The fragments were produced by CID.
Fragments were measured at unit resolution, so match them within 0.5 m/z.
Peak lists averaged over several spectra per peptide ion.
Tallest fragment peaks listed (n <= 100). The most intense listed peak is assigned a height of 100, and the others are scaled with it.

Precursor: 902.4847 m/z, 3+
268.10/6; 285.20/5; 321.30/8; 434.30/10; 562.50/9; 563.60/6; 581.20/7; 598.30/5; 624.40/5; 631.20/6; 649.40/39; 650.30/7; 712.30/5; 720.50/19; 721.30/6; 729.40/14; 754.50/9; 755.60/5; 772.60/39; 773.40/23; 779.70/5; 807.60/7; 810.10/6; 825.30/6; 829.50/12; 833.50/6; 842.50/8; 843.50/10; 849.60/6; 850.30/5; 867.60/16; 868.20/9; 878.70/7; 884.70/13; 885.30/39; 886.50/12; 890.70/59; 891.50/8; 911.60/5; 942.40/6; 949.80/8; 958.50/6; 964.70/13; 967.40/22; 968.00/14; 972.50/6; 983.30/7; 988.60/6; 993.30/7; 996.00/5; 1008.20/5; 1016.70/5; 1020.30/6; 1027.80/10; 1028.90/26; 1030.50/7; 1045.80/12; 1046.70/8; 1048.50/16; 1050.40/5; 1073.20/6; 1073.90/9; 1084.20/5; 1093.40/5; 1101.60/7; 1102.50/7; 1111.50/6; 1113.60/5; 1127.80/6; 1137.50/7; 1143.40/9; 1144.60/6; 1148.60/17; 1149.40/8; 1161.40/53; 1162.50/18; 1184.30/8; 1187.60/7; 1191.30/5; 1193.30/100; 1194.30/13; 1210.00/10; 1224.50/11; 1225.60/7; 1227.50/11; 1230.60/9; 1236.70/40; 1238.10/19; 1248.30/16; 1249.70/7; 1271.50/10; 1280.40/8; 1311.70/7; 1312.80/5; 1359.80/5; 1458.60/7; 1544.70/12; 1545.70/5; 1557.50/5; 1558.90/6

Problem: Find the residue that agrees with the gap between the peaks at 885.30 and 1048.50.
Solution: The interval measures 163.20 and matches tyrosine (Y), residue mass 163.06.

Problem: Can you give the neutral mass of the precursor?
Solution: Evaluating 3 × (m/z − 1.00728) gives 2704.432 Da.

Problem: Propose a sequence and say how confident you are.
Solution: {"WTSQLGVLYLSPLVGEELASQISSK": "99%"}

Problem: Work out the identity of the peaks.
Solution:
- y3+, 321.30
- y4+, 434.30
- y5+, 562.50
- y6+, 649.40
- y8+, 833.50
- y11+, 1148.60
- y12++, 624.40
- y14++, 729.40
- y15+, 1544.70
- y16++, 829.50
- y18++, 967.40
- y20++, 1045.80
- y23++, 1210.00
- b8+, 885.30
- b9+, 1048.50
- b10+, 1161.40
- b19++, 1028.90
- b22++, 1193.30
- b23++, 1236.70
- b24++, 1280.40
- y6-H2O+, 631.20
- b5-H2O+, 598.30
- b9-H2O+, 1030.50
- y7+ or y14-H2O++, 720.50
- b7+ or y15++, 772.60
- b11-H2O+ or y12-NH3+, 1230.60
- y6+ iso1, 650.30
- y11+ iso1, 1149.40
- b10+ iso1, 1162.50
- y15+ iso1, 1545.70

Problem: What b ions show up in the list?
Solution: b8, b9, b10, b19, b22, b23 and b24.

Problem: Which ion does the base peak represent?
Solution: m/z 1193.30 = b22++; the first 22 residues (WTSQLGVLYLSPLVGEELASQI), charge 2+.

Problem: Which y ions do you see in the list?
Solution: y3, y4, y5, y6, y8, y11, y12, y14, y15, y16, y18, y20 and y23.